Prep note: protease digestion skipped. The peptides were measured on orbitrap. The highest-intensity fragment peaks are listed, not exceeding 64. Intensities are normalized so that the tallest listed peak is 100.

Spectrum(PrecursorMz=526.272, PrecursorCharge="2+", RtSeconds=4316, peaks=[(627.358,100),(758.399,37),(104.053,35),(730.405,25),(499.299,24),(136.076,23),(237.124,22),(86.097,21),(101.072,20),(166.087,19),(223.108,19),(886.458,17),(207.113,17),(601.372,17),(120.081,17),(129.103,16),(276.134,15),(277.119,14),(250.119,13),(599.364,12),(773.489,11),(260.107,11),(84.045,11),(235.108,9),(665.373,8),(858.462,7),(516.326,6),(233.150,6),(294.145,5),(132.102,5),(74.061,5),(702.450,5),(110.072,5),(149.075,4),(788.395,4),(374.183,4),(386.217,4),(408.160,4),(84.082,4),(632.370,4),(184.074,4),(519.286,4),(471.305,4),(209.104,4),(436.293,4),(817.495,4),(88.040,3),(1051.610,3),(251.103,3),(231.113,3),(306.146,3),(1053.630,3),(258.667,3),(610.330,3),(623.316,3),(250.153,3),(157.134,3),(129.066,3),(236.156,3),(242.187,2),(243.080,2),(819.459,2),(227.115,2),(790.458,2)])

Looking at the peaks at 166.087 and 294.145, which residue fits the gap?
Gap: 128.058 | Match: glutamine (Q) | Residue mass: 128.059

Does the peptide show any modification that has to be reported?
Modifications to report: none.

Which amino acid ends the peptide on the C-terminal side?
F = phenylalanine.

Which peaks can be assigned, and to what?
ion	m/z
y1 +F	166.087
y2 +Q	294.145
b4	386.217
b5 +L	499.299
b5^2	250.153
b6 +Q	627.358
b7 +M	758.399
b8 +Q	886.458
y2-H2O	276.134
y2-NH3	277.119
y3-NH3	408.160
b2-NH3	227.115
b6-NH3	610.330
a5	471.305
a6	599.364
a7	730.405
a8	858.462
QM internal	260.107
Q-NH3 immonium	84.045
L/I immonium	86.097
Q immonium	101.072
M immonium	104.053
F immonium	120.081

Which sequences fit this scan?
1. SRAALQMQF, probability 0.99

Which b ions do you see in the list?
b4, b5, b6, b7 and b8.

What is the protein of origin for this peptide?
Palladin (PALLD, Q8WX93), residues 595 to 603.

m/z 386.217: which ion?
m/z 386.217 = b4; the first 4 residues (SRAA), charge 1+.